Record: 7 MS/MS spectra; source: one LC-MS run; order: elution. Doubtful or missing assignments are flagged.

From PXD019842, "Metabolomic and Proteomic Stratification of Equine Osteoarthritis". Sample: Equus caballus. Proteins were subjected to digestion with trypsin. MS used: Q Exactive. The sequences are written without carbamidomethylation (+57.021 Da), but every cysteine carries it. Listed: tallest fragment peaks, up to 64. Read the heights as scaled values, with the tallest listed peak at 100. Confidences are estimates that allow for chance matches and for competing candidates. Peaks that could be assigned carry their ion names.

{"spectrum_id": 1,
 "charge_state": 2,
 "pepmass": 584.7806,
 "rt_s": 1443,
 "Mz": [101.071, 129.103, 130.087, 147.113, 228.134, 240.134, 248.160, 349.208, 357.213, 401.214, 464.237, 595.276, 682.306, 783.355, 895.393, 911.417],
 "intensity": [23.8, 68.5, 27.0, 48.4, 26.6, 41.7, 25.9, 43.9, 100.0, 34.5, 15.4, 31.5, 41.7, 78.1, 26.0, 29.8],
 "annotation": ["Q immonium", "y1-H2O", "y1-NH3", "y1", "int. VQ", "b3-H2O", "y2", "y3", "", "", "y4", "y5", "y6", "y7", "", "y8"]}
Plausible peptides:
1. GTVQTSMDTTK - 0.99
Intensity explained: 76%; Residues whose order the peaks leave open: G1-V3

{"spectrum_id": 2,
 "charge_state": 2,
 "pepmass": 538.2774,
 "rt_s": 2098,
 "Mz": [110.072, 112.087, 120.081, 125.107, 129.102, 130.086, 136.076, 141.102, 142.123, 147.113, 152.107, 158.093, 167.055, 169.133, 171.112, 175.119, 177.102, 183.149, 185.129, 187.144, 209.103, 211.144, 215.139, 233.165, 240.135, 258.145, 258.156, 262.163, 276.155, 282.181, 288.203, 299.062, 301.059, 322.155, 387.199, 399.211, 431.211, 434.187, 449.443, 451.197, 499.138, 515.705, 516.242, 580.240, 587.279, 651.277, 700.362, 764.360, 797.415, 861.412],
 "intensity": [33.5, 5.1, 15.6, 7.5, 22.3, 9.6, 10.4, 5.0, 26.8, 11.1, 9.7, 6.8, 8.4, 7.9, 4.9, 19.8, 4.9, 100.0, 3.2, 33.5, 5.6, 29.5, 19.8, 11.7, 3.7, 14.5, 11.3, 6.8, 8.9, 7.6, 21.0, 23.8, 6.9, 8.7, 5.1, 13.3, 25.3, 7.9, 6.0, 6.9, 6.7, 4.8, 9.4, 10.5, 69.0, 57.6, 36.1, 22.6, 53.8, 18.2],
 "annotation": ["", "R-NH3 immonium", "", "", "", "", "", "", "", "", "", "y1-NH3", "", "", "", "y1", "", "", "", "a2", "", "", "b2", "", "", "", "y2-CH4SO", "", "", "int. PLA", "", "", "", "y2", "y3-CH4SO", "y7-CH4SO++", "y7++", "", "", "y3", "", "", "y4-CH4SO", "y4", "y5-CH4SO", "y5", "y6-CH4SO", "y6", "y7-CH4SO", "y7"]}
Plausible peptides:
1. LTPLAEEM[Oxidation]R - 0.99
Intensity explained: 50%; Residues whose order the peaks leave open: L1-T2

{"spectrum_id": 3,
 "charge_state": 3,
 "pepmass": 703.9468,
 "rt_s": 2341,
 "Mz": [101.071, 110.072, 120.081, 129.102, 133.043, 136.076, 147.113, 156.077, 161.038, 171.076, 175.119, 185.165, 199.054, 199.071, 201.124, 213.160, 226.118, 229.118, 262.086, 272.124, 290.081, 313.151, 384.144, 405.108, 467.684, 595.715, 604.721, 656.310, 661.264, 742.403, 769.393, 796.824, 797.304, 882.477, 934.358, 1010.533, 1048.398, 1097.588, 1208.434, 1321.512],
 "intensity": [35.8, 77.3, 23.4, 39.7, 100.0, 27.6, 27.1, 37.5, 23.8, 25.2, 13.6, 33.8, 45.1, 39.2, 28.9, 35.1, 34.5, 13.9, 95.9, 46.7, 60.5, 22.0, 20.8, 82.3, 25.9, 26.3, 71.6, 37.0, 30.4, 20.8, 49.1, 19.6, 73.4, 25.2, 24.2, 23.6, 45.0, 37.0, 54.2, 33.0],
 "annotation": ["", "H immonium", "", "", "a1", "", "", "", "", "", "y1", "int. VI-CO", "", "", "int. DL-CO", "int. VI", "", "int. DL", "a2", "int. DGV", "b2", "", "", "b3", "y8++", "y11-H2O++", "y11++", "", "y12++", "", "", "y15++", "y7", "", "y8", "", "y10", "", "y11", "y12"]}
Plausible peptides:
1. CEDLDGVICGGHGTCSCGR - 0.99
Intensity explained: 63%; Residues whose order the peaks leave open: C1-E2, D5-V7, G13-G18

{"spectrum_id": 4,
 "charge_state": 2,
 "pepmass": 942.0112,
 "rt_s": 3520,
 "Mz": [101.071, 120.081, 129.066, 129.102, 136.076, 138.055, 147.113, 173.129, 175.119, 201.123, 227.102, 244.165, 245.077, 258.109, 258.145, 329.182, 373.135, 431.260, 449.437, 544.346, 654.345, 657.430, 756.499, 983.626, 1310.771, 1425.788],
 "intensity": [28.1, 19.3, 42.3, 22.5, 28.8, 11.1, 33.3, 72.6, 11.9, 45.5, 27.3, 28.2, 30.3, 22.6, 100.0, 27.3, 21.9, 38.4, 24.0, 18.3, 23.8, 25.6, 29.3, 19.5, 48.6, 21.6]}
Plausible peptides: not identified

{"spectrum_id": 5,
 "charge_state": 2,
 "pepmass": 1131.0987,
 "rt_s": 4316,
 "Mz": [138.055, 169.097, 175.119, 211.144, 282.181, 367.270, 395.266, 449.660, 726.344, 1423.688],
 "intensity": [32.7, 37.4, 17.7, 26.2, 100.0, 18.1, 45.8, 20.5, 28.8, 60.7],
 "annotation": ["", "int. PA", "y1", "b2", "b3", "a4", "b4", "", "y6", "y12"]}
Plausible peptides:
1. IPALLTTQPMLQLDYTATDR - 0.90
Intensity explained: 86%; Residues whose order the peaks leave open: I1-P2, L5-Q8, P9-D14, Y15-D19

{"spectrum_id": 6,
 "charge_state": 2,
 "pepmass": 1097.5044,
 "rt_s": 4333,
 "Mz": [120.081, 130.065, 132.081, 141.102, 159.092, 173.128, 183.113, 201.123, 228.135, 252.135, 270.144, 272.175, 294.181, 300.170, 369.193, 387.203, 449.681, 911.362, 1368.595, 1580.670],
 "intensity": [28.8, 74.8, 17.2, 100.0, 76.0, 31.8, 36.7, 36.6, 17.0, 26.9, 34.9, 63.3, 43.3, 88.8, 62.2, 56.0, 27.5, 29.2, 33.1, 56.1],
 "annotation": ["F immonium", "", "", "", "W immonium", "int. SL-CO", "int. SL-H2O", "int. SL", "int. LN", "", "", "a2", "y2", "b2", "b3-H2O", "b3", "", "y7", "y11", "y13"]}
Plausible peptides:
1. LWSLNPDTGLWEEEDDFK - 0.90
Intensity explained: 70%; Residues whose order the peaks leave open: L1-W2, L4-N5, P6-D7, T8-W11, E12-D16, F17-K18

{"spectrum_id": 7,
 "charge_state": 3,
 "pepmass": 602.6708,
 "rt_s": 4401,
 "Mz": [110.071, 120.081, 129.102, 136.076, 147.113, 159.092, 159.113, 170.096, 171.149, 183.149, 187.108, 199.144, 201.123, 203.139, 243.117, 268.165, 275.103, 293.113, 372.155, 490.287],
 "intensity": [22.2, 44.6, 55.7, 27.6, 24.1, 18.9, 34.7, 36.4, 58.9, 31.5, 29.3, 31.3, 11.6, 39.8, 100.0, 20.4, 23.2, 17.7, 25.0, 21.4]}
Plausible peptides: no peptide assigned